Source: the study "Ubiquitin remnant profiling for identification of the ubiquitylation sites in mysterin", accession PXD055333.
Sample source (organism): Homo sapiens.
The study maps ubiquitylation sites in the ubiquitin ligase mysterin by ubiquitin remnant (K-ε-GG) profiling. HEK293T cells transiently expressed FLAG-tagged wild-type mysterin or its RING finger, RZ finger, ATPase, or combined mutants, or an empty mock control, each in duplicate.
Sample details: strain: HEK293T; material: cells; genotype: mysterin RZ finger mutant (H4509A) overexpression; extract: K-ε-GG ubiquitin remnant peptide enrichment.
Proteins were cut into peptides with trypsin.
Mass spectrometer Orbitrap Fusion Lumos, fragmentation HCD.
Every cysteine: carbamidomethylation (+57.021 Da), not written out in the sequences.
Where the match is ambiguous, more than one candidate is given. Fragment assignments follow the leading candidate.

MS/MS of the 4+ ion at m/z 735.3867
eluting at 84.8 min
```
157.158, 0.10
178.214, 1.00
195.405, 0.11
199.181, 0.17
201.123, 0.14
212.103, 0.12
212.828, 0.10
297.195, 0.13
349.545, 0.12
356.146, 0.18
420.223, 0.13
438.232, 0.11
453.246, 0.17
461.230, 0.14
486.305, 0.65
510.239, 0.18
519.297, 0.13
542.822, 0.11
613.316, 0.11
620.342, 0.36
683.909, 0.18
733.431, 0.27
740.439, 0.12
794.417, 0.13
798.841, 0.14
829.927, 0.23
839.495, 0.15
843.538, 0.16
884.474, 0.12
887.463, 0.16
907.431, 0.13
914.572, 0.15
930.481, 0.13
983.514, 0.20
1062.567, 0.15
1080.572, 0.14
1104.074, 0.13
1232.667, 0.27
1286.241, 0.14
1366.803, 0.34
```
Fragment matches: {"a2+": 199.18, "internal PEE": 356.15, "y3+": 420.22, "y4+": 519.30, "y5+": 620.34, "y6+": 733.43, "b12++": 794.42, "b13++": 829.93, "y8+": 983.51, "y9-H2O+": 1062.57, "y9+": 1080.57, "b9+": 1232.67}
Peptide matches:
  LLDTYRDK(gg)IPEEALSPSYLTVCLK 90%
Formula: C131H212N32O42S; Precursor mass error: +0.7 ppm; Matched intensity: 31%; Source protein: E3 ubiquitin-protein ligase RNF213 (RNF213, Q63HN8); Residues: 827-850; Protein's organism: Homo sapiens; Neutral mass: 2937.518 Da; Order taken from the database: L1-I9, P10-E12, L14-S15, S17-Y18, C22-K24